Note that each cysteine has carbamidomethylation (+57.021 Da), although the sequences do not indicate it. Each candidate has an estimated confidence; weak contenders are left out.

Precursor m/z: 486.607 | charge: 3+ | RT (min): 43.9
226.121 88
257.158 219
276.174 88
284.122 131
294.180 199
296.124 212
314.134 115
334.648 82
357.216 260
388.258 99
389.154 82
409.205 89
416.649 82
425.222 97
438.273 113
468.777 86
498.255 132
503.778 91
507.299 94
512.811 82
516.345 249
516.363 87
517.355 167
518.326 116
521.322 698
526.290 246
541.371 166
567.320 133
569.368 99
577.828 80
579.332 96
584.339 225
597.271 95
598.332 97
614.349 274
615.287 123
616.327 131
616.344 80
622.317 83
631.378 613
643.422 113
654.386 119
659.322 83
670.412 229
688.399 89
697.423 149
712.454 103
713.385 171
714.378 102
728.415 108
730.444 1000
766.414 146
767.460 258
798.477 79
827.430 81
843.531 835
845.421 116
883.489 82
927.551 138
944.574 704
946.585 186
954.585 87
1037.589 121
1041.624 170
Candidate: MVADPTLVDKLQK
Reliability: near certain
Mods: none; Elemental formula: C64H112N16O20S; Calculated mass: 1456.7960 Da; Matched intensity: 53%; Backbone bonds with an ion: 8 of 12; Measured neutral mass: 1456.799 Da
What each peak is:
y2-H2O+: 257.158
internal-ADP: 284.122
internal-DPT-H2O: 296.124
internal-DPT: 314.134
y6-NH3++: 357.216
y3+: 388.258
y9-NH3++: 512.811
y4+: 516.345
y9++: 521.322
b6-H2O+: 597.271
y11++: 614.349
b6+: 615.287
y5+: 631.378
y6+: 730.444
b8+: 827.430
y7+: 843.531
y8-NH3+: 927.551
y8+: 944.574
y9+: 1041.624

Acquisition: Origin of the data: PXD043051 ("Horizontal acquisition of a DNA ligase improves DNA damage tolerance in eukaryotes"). The origin of the sample is Adineta vaga. Recorded for this sample: material: whole animal soluble protein extract. The proteins were cleaved with trypsin. Instrument | timsTOF Pro.